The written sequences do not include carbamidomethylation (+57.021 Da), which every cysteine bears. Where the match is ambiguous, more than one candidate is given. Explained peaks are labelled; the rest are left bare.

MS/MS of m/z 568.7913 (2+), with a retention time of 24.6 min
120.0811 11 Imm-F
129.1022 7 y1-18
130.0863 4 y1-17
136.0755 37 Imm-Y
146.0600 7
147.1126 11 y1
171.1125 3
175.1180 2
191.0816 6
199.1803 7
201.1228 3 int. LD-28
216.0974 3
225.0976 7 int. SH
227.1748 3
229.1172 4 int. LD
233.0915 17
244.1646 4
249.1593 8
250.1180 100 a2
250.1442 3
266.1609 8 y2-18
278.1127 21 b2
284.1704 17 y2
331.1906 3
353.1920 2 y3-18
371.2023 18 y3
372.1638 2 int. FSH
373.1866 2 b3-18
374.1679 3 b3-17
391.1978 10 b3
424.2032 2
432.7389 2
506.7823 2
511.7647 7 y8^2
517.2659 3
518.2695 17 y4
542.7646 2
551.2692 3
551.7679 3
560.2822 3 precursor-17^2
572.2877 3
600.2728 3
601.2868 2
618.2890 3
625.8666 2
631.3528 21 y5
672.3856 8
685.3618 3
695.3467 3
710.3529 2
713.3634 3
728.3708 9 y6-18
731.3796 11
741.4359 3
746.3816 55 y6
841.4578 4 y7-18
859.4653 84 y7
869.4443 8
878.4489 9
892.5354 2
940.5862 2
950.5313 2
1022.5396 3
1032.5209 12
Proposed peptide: NYLDLFSHK
Match confidence: confident, 99%
Runners-up: nothing close
Modified residues: none
Elemental formula: C53H77N13O15
Backbone bonds with an ion: 8 of 8
Protein's organism: Homo sapiens
Neutral mass: 1135.568 Da
Order not fixed by the main ion series: none

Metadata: The analysed material came from Homo sapiens. Conditions of this sample: run type: fraction series; strain: HEK293; material: cells; fraction: 15. Fragmentation was done with HCD.